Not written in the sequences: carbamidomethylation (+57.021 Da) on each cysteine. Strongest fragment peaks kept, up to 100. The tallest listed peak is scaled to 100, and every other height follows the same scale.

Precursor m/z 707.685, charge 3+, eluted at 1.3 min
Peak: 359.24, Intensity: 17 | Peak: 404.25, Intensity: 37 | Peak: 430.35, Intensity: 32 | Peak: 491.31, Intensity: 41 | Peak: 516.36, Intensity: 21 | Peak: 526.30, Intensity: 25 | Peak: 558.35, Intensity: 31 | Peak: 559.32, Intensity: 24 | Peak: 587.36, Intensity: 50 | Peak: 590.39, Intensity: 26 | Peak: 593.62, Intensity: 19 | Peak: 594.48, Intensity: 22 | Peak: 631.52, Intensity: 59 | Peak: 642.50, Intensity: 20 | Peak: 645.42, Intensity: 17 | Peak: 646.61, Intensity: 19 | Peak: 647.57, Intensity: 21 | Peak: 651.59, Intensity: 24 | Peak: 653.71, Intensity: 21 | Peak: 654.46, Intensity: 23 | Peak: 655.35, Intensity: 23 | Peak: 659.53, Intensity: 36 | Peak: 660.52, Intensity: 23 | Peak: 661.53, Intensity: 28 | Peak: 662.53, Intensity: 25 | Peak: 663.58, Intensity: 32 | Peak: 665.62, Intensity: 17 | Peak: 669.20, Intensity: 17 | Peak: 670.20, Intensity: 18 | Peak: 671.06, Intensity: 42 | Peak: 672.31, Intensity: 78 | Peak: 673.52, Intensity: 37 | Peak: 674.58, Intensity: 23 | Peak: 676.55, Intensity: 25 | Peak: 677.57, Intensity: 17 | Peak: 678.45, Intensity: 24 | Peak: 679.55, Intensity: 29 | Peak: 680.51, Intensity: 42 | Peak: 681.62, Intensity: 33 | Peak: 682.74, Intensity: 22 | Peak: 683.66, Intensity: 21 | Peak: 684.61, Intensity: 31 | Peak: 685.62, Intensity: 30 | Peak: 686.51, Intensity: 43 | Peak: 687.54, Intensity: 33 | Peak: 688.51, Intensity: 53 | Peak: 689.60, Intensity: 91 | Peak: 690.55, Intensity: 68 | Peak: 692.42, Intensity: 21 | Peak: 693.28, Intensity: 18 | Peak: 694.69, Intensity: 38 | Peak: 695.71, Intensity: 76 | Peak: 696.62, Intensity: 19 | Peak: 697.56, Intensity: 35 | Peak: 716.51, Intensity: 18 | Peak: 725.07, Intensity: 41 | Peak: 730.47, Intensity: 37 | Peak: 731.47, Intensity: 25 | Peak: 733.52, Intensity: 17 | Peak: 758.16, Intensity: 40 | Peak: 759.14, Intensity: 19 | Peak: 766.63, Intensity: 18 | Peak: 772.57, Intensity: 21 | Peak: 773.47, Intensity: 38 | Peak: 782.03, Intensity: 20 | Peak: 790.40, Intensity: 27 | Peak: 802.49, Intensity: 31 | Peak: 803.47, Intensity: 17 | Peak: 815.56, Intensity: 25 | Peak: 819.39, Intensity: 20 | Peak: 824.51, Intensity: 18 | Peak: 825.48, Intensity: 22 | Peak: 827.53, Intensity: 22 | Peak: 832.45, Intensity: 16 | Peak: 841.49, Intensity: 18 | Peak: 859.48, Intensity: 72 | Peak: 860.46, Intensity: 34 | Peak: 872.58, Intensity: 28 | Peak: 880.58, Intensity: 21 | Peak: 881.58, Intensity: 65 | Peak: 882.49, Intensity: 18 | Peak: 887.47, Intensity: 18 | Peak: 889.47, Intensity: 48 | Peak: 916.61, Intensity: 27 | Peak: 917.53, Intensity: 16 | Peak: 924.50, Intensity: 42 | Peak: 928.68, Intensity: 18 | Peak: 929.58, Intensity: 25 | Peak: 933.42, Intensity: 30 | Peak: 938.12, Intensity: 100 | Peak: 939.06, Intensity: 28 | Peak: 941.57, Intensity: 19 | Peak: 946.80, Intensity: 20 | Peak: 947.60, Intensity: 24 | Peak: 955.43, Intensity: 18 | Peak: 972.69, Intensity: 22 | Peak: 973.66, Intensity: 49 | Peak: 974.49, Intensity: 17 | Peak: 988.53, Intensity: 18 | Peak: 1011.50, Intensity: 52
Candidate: NLDDTIFNTNIEATQAIAR picked at isotope +1 (confidence 80%)
Fragment assignments: 359.24 [y3], 430.35 [y4], 558.35 [y5], 594.48 [y11++], 631.52 [b11++], 651.59 [y12++], 659.53 [y6], 672.31 [b6], 695.71 [b12++], 725.07 [y13++], 730.47 [y7], 819.39 [b7], 859.48 [y8], 860.46 [y8 13C], 881.58 [b16++], 889.47 [y16++], 933.42 [b8], 938.12 [b17++], 972.69 [y9], 973.66 [b18++]

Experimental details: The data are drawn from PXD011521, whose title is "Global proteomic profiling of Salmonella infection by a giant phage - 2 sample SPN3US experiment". Enzymatic digestion was performed using trypsin. The instrument was LTQ Orbitrap Velos. Expect fragment mass errors of up to 0.5 m/z.